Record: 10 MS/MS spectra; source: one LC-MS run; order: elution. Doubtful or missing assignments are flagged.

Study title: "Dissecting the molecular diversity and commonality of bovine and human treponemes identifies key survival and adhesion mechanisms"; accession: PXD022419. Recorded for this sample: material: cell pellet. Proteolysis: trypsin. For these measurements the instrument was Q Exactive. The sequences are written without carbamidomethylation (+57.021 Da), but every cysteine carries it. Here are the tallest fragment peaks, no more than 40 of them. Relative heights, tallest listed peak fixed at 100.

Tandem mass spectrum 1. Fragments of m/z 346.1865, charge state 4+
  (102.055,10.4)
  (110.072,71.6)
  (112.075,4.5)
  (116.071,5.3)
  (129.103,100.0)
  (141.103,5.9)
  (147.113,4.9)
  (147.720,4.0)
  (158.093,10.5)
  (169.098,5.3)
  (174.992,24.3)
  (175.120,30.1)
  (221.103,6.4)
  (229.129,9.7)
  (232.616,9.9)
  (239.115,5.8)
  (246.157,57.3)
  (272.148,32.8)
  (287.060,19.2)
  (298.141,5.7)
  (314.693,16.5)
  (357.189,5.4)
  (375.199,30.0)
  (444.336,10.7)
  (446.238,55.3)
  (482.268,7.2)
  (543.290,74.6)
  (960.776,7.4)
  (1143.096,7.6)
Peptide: KNEHTTKPAEAR
Probability: 90%
Other possibilities: n/a
PTMs: none; Cleavages seen: 5 of 11; Protein match: Protein GrpE (grpE, A0A0B7GTD2)
Peak identities:
- 102.055: imm(E)
- 110.072: imm(H)
- 141.103: internal-PA-CO
- 158.093: y1-NH3
- 169.098: internal-PA
- 175.120: y1
- 221.103: internal-HT-H2O
- 229.129: y2-NH3
- 239.115: internal-HT
- 246.157: y2
- 272.148: y5^2+
- 298.141: internal-PAE
- 357.189: y3-H2O
- 375.199: y3
- 446.238: y4
- 543.290: y5

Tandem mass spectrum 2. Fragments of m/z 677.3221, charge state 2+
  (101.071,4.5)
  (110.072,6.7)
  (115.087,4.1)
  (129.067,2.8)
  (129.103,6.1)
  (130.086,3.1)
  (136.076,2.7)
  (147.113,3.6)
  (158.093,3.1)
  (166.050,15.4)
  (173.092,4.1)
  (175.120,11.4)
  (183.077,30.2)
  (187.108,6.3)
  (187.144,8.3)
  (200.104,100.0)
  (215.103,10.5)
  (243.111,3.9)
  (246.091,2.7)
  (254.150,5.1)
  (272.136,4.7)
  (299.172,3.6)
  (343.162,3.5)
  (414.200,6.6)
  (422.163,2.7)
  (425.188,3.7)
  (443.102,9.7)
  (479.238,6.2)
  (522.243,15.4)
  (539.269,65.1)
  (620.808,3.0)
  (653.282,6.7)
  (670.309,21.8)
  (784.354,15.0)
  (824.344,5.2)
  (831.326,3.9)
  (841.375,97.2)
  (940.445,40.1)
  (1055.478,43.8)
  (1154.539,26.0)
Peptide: AQVDVGNMPH[Oxidation]NR
Probability: 85%
Other possibilities: AQVDVGNM[Oxidation]PHNR - 5%; AQVDVGNMP[Oxidation]HNR - 5%
These differ only in where the modification sits.
PTMs: oxidation on H10; Cleavages seen: 8 of 11; Protein match: Electron transfer flavoprotein subunit alpha (etfA, A0A0B7GWC8)
Peak identities (top candidate):
- 101.071: imm(Q)
- 110.072: imm(H)
- 158.093: y1-NH3
- 175.120: y1
- 183.077: b2-NH3
- 187.108: internal-VD-CO
- 200.104: b2
- 215.103: internal-VD
- 246.091: internal-NM
- 272.136: y2-NH3
- 299.172: b3
- 343.162: internal-QVD
- 414.200: b4
- 425.188: y3-NH3
- 522.243: y4-NH3
- 539.269: y4
- 653.282: y5-NH3
- 670.309: y5
- 784.354: y6
- 824.344: y7-NH3
- 841.375: y7
- 940.445: y8
- 1055.478: y9
- 1154.539: y10

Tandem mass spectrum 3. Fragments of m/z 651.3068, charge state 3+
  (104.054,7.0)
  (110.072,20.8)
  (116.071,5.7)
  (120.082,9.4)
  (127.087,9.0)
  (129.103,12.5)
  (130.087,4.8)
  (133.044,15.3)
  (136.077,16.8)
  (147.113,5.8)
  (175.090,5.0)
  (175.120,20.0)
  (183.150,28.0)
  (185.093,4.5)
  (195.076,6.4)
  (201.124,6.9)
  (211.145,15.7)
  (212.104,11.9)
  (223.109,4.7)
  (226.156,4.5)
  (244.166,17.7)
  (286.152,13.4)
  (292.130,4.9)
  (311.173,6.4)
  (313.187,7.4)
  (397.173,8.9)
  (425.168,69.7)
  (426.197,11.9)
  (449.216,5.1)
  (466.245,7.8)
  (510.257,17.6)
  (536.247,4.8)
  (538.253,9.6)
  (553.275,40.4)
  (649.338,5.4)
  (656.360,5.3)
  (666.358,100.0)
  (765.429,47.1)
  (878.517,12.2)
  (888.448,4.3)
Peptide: AMCPNVDLVTM[Oxidation]DITMPK
Probability: 40%
Other possibilities: AMCPNVDLVTMDITM[Oxidation]PK - 10%; AM[Oxidation]CPNVDLVTMDITMPK - 5%
These differ only in where the modification sits.
Peak identities (top candidate):
- 104.054: imm(M)
- 129.103: y1-H2O
- 130.087: y1-NH3
- 133.044: imm(C(cam))
- 147.113: y1
- 175.090: a2
- 226.156: y2-H2O
- 244.166: y2
- 426.197: y7^2+
- 888.448: y8-CH4SO

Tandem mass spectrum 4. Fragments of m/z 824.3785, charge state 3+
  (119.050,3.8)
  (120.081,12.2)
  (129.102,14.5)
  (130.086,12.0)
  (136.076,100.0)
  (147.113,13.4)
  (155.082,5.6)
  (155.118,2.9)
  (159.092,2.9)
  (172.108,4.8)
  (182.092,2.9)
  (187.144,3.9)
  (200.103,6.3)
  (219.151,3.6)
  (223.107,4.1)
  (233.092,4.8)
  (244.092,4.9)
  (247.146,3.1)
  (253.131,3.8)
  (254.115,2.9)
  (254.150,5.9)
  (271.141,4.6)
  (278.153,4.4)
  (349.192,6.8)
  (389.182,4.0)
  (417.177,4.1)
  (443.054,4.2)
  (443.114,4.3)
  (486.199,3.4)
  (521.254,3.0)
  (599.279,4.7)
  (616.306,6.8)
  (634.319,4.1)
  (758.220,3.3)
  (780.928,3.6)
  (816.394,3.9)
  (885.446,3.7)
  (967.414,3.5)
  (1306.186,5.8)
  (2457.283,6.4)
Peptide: QAAYSLISSYLENNEM[Oxidation]YEAMK
Probability: 90%
Other possibilities: n/a
PTMs: oxidation on M16; Cleavages seen: 6 of 20; Protein match: Band 7 domain-containing protein (FUT82_07710, A0A0B7H018)
Peak identities:
- 129.102: y1-H2O
- 130.086: y1-NH3
- 136.076: imm(Y)
- 147.113: y1
- 172.108: a2
- 182.092: b2-H2O
- 200.103: b2
- 244.092: internal-EN
- 253.131: b3-H2O
- 254.115: b3-NH3
- 271.141: b3
- 278.153: y2
- 349.192: y3
- 417.177: b4-NH3
- 616.306: b6-H2O
- 634.319: b6
- 967.414: y8-CH4SO

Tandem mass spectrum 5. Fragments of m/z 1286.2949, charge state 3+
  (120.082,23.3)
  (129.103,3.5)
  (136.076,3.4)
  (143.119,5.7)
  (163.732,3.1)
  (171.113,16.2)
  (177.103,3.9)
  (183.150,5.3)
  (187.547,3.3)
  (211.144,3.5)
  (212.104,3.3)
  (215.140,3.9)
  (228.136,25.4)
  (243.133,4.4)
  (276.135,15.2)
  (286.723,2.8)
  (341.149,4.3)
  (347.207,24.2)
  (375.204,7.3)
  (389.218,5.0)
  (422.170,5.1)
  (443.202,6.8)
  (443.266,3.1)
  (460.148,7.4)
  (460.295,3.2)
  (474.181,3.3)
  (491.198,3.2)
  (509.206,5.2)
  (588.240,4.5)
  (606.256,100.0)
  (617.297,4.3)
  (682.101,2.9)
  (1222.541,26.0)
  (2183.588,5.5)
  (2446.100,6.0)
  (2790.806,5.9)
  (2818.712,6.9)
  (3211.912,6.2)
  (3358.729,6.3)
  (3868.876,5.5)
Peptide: VAGFIEPITEQDYEFVDNIKGGVIPNEYIPSCDK
Probability: 60%
Other possibilities: n/a
Peak identities:
- 120.082: imm(F)
- 129.103: y1-H2O
- 136.076: imm(Y)
- 143.119: a2
- 171.113: b2
- 183.150: internal-PI-CO
- 211.144: internal-PI
- 212.104: internal-PN
- 215.140: internal-IT
- 228.136: b3
- 243.133: internal-IE
- 276.135: internal-AGF
- 347.207: a4
- 375.204: b4
- 389.218: internal-AGFI
- 422.170: y3
- 460.148: internal-PSCD
- 474.181: internal-TEQD
- 491.198: y4-H2O
- 509.206: y4
- 588.240: y5-H2O
- 606.256: y5
- 617.297: internal-PNEYI
- 1222.541: y10

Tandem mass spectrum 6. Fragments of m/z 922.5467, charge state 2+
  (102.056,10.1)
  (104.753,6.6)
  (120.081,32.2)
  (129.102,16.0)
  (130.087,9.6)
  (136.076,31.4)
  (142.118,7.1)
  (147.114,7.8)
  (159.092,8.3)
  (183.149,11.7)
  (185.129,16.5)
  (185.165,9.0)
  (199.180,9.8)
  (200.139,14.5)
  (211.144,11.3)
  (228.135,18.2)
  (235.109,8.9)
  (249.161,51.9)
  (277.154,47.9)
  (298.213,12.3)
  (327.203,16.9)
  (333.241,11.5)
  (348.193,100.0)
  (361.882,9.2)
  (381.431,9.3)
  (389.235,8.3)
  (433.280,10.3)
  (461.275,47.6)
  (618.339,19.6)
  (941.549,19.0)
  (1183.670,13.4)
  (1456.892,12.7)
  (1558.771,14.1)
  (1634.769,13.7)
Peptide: LYALILSEPLISAAIEK
Probability: 90%
Other possibilities: n/a
PTMs: none; Cleavages seen: 7 of 16; Protein match: Phosphoribosylformylglycinamidine synthase (FUT82_14720, A0AAE6M7T7)
Peak identities:
- 102.056: imm(E)
- 129.102: y1-H2O
- 130.087: y1-NH3
- 136.076: imm(Y)
- 147.114: y1
- 183.149: internal-PL-CO
- 185.129: internal-AL
- 211.144: internal-PL
- 235.109: internal-YA
- 249.161: a2
- 277.154: b2
- 298.213: internal-ALI
- 348.193: b3
- 389.235: y3
- 433.280: a4
- 461.275: b4
- 618.339: y6
- 941.549: y9

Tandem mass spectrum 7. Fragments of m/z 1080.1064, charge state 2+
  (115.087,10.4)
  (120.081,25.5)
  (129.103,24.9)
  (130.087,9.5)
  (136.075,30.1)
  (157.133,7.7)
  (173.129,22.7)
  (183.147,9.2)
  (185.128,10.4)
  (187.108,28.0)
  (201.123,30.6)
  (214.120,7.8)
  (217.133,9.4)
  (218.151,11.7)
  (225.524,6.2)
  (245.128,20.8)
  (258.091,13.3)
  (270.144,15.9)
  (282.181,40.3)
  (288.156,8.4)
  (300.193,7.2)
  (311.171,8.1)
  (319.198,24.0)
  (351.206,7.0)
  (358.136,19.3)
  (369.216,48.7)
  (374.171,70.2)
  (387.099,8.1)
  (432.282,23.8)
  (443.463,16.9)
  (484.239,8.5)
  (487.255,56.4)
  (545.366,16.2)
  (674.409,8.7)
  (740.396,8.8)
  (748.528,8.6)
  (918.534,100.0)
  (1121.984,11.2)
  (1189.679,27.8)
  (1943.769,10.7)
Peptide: VSISINGADIGTIPFEIITAK
Probability: 90%
Other possibilities: n/a
PTMs: none; Cleavages seen: 9 of 20
Peak identities:
- 120.081: imm(F)
- 129.103: y1-H2O
- 130.087: y1-NH3
- 187.108: b2
- 201.123: y2-NH3
- 217.133: internal-PF-CO
- 218.151: y2
- 245.128: internal-PF
- 270.144: internal-SIS-H2O
- 282.181: b3-H2O
- 288.156: internal-SIS
- 300.193: b3
- 319.198: y3
- 358.136: internal-NGAD
- 369.216: b4-H2O
- 374.171: internal-PFE
- 432.282: y4
- 487.255: internal-IPFE
- 545.366: y5
- 674.409: y6
- 918.534: y8
- 1189.679: y11

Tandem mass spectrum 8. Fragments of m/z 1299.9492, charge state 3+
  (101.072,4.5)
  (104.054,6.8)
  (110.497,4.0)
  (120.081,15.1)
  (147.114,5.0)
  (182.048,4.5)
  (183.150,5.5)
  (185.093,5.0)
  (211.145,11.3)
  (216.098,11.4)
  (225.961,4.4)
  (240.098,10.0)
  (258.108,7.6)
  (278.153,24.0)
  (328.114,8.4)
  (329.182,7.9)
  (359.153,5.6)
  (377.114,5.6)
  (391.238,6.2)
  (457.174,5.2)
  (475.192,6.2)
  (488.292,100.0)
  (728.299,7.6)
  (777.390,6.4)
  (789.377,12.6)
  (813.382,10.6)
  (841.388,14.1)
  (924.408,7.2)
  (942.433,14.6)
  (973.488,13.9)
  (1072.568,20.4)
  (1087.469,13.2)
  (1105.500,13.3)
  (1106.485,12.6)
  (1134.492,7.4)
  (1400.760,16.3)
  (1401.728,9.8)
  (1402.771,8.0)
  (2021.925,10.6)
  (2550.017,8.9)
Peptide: DGGM[Oxidation]ITHITYPDDFMSQQETTISQIVALADDPLMK
Probability: 90%
Other possibilities: n/a
PTMs: oxidation on M4; Cleavages seen: 13 of 34; Protein match: DUF3798 domain-containing protein (FUT82_04205, A0A0B7GZD5)
Peak identities:
- 101.072: imm(Q)
- 104.054: imm(M)
- 120.081: imm(F)
- 147.114: y1
- 183.150: internal-PL-CO
- 211.145: internal-PL
- 216.098: internal-SQ
- 240.098: internal-QE-H2O
- 258.108: internal-QE
- 278.153: y2
- 328.114: internal-PDD
- 329.182: internal-ISQ
- 377.114: b4
- 391.238: y3
- 488.292: y4
- 728.299: b7
- 777.390: b8-CH4SO
- 789.377: y7
- 841.388: b8
- 924.408: b9-H2O
- 942.433: b9
- 973.488: y9
- 1072.568: y10
- 1087.469: b10-H2O
- 1105.500: b10
- 1400.760: y13

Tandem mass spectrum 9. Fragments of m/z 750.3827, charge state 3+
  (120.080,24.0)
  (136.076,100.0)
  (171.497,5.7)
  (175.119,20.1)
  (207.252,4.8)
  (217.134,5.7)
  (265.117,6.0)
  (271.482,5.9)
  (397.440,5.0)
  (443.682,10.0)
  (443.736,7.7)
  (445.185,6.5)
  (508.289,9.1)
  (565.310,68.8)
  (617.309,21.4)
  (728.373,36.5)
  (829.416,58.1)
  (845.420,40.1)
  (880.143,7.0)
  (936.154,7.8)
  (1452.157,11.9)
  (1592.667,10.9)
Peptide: ADIPPFGFAIDYLTYGGIYR
Probability: 90%
Other possibilities: n/a
PTMs: none; Cleavages seen: 6 of 19; Protein match: Beta-galactosidase (lacZ, A0A0B7GXG2)
Peak identities:
- 120.080: imm(F)
- 136.076: imm(Y)
- 175.119: y1
- 265.117: internal-TY
- 508.289: y4
- 565.310: y5
- 617.309: internal-PPFGFA
- 728.373: y6
- 829.416: y7
- 845.420: b8

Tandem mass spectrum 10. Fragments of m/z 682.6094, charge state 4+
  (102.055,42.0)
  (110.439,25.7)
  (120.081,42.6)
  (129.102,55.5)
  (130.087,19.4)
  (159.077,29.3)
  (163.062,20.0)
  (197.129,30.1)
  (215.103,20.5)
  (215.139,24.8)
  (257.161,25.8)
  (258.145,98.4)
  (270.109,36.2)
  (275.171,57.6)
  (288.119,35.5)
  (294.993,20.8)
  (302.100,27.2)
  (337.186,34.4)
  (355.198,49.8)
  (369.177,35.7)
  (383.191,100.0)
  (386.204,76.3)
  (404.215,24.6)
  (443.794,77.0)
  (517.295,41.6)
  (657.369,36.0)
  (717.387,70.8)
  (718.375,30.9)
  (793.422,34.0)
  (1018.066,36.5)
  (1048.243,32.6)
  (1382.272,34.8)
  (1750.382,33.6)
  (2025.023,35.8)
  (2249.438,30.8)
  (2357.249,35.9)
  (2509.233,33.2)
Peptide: EGTIVDADDLINSLRDVALAEIEQK
Probability: 90%
Other possibilities: n/a
PTMs: none; Cleavages seen: 6 of 24; Protein match: Arginine--tRNA ligase (argS, A0AAE6IVN8)
Peak identities:
- 102.055: a1
- 129.102: y1-H2O
- 130.087: y1-NH3
- 159.077: a2
- 197.129: internal-TI-H2O
- 215.103: internal-VD
- 215.139: internal-TI
- 257.161: y2-H2O
- 258.145: y2-NH3
- 270.109: b3-H2O
- 275.171: y2
- 288.119: b3
- 302.100: internal-DAD
- 383.191: b4-H2O
- 386.204: y3-H2O
- 404.215: y3
- 517.295: y4
- 717.387: y6
- 793.422: y14^2+
- 2025.023: y18-NH3